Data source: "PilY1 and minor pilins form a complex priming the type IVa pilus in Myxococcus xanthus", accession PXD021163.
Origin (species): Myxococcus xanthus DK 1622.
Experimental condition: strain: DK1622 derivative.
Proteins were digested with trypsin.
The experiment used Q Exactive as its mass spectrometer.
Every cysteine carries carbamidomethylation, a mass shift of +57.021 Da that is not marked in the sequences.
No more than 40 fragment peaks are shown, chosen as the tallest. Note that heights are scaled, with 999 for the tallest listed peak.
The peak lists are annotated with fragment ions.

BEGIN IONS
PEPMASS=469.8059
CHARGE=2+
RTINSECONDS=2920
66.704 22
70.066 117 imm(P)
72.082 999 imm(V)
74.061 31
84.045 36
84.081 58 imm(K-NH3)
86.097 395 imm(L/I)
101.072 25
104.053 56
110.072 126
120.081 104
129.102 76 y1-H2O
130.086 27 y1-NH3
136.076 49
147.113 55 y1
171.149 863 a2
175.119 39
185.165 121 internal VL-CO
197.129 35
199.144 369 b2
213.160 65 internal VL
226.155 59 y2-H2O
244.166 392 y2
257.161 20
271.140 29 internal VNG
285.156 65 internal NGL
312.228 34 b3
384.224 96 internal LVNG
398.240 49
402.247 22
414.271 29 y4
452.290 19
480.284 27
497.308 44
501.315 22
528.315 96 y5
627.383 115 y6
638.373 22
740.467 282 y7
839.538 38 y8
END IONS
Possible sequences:
1) VVLVNGLPK, probability 99%
Formula: C44H79N11O11
Monoisotopic mass: 937.5961 Da
Mass error: +1.3 ppm
Bond coverage: 7 of 8
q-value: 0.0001
Species: Myxococcus xanthus